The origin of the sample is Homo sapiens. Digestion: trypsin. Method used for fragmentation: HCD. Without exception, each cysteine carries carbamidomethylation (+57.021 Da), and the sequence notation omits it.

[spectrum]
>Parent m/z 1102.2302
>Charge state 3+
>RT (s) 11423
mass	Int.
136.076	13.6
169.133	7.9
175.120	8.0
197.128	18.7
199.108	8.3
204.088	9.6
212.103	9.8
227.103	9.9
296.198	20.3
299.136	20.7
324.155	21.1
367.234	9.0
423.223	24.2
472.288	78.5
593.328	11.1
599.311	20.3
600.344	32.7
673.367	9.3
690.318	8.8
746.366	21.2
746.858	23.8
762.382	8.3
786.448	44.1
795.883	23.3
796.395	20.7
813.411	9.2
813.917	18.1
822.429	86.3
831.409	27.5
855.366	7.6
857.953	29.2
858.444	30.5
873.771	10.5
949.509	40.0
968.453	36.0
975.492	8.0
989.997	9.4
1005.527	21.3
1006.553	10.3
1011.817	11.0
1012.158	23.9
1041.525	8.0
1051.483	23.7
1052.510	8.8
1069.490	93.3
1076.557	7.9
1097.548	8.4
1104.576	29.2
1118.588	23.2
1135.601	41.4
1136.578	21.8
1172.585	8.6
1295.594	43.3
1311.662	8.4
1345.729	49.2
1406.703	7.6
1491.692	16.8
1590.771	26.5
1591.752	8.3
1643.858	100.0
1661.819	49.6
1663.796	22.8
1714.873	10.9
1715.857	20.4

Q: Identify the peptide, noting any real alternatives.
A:
#1 GRN[Deamidated]DTFYLTPEPVVAPNSPIWYSVQPISR (confidence 99%)

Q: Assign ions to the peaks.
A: 175.120 [y1], 472.288 [y4], 600.344 [y5], 786.448 [y7], 949.509 [y8], 1135.601 [y9], 1345.729 [y11], 673.367 [y11++], 1643.858 [y14], 822.429 [y14++], 1714.873 [y15], 857.953 [y15++], 1005.527 [y18++], 1118.588 [y20++], 855.366 [b7], 968.453 [b8], 1069.490 [b9], 1295.594 [b11], 1491.692 [b13], 746.366 [b13++], 1590.771 [b14], 795.883 [b14++], 1661.819 [b15], 831.409 [b15++], 813.411 [y14-H2O++], 813.917 [y14-NH3++], 1051.483 [b9-H2O], 1076.557 [b20-H2O++], 169.133 [int. PV-CO], 197.128 [int. PV], 199.108 [int. TP], 212.103 [int. PN], 227.103 [int. PE], 296.198 [int. PVV], 299.136 [int. PNS], 324.155 [int. PEP], 367.234 [int. PVVA], 423.223 [int. PEPV], 593.328 [int. PEPVVA], 136.076 [immonium Y]

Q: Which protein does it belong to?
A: Transcriptional regulator QRICH1 (QRICH1, Q2TAL8), residues 719 to 747.

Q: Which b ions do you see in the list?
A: b7, b8, b9, b11, b13, b14 and b15.

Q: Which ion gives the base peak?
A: m/z: 1643.858 | Ion: y14 | Description: the last 14 residues (PNSPIWYSVQPISR), charge 1+

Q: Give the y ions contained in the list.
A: y1, y4, y5, y7, y8, y9, y11, y14, y15, y18 and y20.